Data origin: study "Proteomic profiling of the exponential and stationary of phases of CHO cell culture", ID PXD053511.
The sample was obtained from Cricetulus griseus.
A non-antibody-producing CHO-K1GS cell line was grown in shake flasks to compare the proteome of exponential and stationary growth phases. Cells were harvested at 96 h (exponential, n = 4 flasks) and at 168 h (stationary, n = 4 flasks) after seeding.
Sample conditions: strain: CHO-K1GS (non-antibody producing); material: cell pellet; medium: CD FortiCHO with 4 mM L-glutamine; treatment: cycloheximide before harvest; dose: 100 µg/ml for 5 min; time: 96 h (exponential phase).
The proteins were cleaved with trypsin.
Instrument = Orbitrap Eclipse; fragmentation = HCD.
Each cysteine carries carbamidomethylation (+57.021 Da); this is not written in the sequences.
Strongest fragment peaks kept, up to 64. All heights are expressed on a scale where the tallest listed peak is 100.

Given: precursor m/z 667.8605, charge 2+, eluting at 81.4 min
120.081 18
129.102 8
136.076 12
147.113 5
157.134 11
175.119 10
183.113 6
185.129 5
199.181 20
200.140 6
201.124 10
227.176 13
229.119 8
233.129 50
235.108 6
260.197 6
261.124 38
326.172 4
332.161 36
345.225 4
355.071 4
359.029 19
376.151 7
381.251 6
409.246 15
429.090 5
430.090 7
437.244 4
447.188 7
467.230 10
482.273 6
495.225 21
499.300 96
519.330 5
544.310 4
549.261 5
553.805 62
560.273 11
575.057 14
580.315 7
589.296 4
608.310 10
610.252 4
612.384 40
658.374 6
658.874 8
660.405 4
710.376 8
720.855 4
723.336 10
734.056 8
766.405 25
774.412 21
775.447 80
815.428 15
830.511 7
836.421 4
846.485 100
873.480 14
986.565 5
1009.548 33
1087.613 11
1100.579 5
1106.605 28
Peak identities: y_7 = 846.485; y_4 = 499.300; y_6 = 775.447; y_9(2+) = 553.805; internal PY-28 = 233.129; y_5 = 612.384; internal PY = 261.124; internal PYA = 332.161; y_8 = 1009.548; y_9 = 1106.605; internal PYAY = 495.225; imm. Y = 136.076; b_5 = 560.273; internal PYAYI = 608.310; b_6 = 723.336; a_2 = 201.124; y_1 = 175.119; b_2 = 229.119; internal DPYA = 447.188; internal DPY = 376.151; internal YA = 235.108; y_4-17 = 482.273; b_3 = 326.172; b_7 = 836.421
Likeliest peptide: LDPYAYIPLNR (prob. 0.99)
PTMs: none
Mass error: +2.6 ppm
Order not shown by the fragments: L1-D2, P8-N10
Probable co-eluting peptide: IIFPAAEDKEQDLITIVGKEDAVR [z=4] - b_2 = 227.176; y_3 = 345.225; y_5 = 589.296; y_7 = 774.412; y_8 = 873.480; y_9 = 986.565; y_10 = 1087.613